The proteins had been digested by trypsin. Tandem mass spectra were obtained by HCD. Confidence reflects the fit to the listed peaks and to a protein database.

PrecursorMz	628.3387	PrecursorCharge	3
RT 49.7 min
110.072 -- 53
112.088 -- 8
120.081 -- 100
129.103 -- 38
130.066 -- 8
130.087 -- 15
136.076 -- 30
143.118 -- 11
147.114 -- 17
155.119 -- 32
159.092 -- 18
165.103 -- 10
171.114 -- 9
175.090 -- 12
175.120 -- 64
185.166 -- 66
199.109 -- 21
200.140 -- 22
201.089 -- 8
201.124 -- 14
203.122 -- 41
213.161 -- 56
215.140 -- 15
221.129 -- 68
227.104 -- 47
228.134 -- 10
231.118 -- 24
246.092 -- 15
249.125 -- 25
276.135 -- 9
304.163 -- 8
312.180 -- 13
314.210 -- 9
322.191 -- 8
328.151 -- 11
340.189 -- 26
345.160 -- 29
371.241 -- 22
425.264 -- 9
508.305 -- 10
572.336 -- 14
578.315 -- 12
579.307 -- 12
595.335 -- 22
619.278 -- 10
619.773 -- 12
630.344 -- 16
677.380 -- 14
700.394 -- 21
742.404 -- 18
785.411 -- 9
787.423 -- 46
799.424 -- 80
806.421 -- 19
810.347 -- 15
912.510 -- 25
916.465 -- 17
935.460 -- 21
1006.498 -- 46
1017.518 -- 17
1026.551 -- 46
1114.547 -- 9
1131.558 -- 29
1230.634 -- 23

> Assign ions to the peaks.
175.120: y(1)
312.180: y(2)
425.264: y(3)
572.336: y(4)
322.191: y(5)^2
700.394: y(6)
787.423: y(7)
916.465: y(8)
1017.518: y(9)
1131.558: y(10)
1230.634: y(11)
785.411: y(14)^2
213.161: b(2)
314.210: b(3)
1114.547: y(10)-NH3
185.166: a(2)
276.135: int(GAF)
328.151: int(TPE)
340.189: int(PEI)
110.072: immonium H
112.088: immonium R-NH3
120.081: immonium F

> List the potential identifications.
VLTPEIVNTESGAFLHR
Certainty: confident